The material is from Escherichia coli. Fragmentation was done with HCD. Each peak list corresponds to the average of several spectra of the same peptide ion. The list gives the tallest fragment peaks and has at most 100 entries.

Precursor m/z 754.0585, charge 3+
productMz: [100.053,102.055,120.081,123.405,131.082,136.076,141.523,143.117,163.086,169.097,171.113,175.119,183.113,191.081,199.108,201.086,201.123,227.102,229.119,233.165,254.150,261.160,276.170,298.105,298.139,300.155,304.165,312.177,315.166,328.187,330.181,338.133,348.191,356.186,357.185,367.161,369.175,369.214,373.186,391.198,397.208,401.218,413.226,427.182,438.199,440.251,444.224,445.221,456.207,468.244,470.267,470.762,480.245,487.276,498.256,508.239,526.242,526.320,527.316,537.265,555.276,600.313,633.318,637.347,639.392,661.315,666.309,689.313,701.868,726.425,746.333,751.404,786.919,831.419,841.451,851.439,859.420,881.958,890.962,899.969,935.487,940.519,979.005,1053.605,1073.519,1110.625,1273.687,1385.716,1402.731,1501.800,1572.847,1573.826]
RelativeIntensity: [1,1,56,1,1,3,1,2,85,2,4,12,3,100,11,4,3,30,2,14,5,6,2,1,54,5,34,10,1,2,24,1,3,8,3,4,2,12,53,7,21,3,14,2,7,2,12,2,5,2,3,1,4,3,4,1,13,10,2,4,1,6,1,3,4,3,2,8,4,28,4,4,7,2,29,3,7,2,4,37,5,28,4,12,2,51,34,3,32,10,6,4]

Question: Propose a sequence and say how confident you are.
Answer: [Carbamyl]-FLSAPEAVEYGLVDSILTHR
Probability: 99%

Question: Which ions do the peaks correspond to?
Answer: 191.08 b1, 163.09 a1, 120.08 imm F, 298.14 internal-APE, 373.19 b3-H2O, 1110.63 y10, 899.97 y16++, 1273.69 y11, 304.17 b2, 1402.73 y12, 227.10 internal-PE, 841.45 y7, 940.52 y8, 726.43 y6, 397.21 internal-PEAV, 413.23 y3, 526.24 internal-PEAVE, 369.21 internal-LSAP, 444.22 b4-H2O, 175.12 y1, 1053.61 y9, 199.11 internal-PE-CO, 312.18 y2, 1501.80 y13, 689.31 internal-PEAVEY, 786.92 y14++, 391.20 b3, 1572.85 y14, 300.16 internal-EAV, 935.49 y17++, 890.96 y16-H2O++, 979.01 y18++, 1573.83 y14 iso1, 201.09 internal-EA, 171.11 internal-AV, 639.39 y5, 701.87 y12++, 751.40 y13++, 851.44 y15++, 183.11 internal-LS-H2O, 201.12 internal-LS, 637.35 y11++, 1385.72 y12-NH3, 136.08 imm Y, 276.17 a2, 143.12 internal-AV-CO, 229.12 internal-VE, 369.18 internal-APEA, 328.19 internal-LVD, 169.10 internal-AP, 445.22 b4-H2O iso1, 470.76 y8++, 102.06 imm E

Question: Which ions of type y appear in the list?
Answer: y1, y2, y3, y5, y6, y7, y8, y9, y10, y11, y12, y13, y14, y15, y16, y17 and y18.

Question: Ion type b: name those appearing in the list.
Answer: b1, b2 and b3.

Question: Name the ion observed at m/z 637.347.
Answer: The annotation at m/z 637.347 is y11++, which stands for the last 11 residues (YGLVDSILTHR), charge 2+.

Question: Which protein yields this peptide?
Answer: ATP-dependent Clp protease proteolytic subunit (clpP, P0A6G7), residues 187 to 206.